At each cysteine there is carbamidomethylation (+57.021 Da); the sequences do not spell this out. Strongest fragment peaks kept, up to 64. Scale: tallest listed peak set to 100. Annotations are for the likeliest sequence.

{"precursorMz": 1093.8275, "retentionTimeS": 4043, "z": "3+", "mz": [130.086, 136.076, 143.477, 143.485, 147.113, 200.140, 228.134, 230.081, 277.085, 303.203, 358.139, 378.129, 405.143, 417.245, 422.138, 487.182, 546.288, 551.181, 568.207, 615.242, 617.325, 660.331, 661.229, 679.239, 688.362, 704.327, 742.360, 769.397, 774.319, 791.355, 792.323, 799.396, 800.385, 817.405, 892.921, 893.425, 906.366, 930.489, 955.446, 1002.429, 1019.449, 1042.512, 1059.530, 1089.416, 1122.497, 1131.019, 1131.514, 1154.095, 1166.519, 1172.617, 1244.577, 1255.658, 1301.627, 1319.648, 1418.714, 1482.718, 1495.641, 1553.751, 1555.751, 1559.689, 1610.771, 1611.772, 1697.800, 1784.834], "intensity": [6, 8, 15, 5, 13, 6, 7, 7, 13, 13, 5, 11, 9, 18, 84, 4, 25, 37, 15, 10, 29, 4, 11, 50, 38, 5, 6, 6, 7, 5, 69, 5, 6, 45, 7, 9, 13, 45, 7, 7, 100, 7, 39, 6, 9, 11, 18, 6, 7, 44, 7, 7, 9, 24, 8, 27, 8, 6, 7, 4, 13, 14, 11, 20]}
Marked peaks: 130.086: y1-NH3 | 136.076: Imm-Y | 147.113: y1 | 200.140: internal LN-CO | 228.134: internal LN | 277.085: internal M[+15.9949]E | 303.203: y3 | 358.139: b3-CH4SO | 378.129: internal FDD | 405.143: internal M[+15.9949]EQ | 417.245: y4 | 422.138: b3 | 487.182: b4-CH4SO | 546.288: y5 | 551.181: b4 | 568.207: internal YM[+15.9949]EQ | 615.242: b5-CH4SO | 617.325: y6 | 660.331: y12(2+) | 661.229: b5-H2O | 679.239: b5 | 688.362: y7 | 774.319: b6-H2O | 792.323: b6 | 799.396: y8-H2O | 800.385: y8-NH3 | 817.405: y8 | 892.921: y17(2+) | 893.425: y17(2+) isotope | 906.366: b7 | 930.489: y9 | 955.446: b8-CH4SO | 1002.429: b8-NH3 | 1019.449: b8 | 1042.512: y10-NH3 | 1059.530: y10 | 1122.497: y21-NH3(2+) | 1131.019: y21(2+) | 1131.514: y21(2+) isotope | 1166.519: b9 | 1172.617: y11 | 1244.577: y23(2+) | 1255.658: y12-CH4SO | 1319.648: y12 | 1418.714: y13-CH4SO | 1482.718: y13 | 1495.641: b12 | 1553.751: y14 | 1610.771: y15 | 1611.772: y15 isotope | 1697.800: y16 | 1784.834: y17
Rank 1: [-17.0265]-QYM[+15.9949]EQLNIFDDVSSGAYM[+15.9949]LELEAAENGVK
ID confidence: very high
Formula: C142H215N33O52S2 | Calculated mass: 3278.4635 Da | Precursor mass error: -0.9 ppm | Share of listed intensity explained: 93% | Bonds covered: 23 of 28 | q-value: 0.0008 | Source protein: Chromosome condensation protein dpy-27 (dpy-27, P48996) | Organism: Caenorhabditis elegans | Order not shown by the fragments: Q1-M3, D10-V12, G27-V28

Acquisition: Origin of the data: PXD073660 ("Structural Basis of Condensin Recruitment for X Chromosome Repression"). The sample analysed here came from Caenorhabditis elegans. Experimental condition: treatment: BS3 cross-linking; dose: 0.5 mM BS3; extract: in-gel trypsin digest of cross-linked bands. Cleavage enzyme: trypsin. Data acquired on Orbitrap Ascend.